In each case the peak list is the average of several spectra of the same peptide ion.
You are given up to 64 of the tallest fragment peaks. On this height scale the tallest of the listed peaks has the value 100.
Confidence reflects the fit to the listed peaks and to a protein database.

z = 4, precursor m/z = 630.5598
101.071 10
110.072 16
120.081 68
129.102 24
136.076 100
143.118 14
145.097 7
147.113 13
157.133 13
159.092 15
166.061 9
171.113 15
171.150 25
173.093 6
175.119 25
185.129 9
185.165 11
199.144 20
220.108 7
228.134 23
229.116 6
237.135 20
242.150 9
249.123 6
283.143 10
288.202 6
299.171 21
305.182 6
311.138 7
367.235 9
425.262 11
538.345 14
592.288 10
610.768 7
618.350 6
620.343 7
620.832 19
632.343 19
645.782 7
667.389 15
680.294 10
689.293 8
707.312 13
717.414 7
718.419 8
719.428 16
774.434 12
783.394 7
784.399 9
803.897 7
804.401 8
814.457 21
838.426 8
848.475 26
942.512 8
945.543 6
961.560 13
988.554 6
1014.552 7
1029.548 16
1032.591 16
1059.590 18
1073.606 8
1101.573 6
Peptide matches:
1. VHNSGHWTQN[Deamidated]GASISQFELHLR, fairly confident
Mods: deamidation on N10
Theoretical neutral mass: 2518.2102 Da
Matched intensity: 30%
Backbone bonds with an ion: 11 of 21
Order taken from the database: V1-H2, N3-A12
Fragment matches: 101.071 is immonium Q, 110.072 is immonium H, 120.081 is immonium F, 159.092 is immonium W, 175.119 is y(1), 237.135 is b(2), 288.202 is y(2), 425.262 is y(3), 538.345 is y(4), 645.782 is b(12)(2+), 667.389 is y(5), 680.294 is b(13)-H2O(2+), 689.293 is b(13)(2+), 814.457 is y(6), 942.512 is y(7), 1029.548 is y(8)

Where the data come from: Species: Escherichia coli. Fragmented using HCD.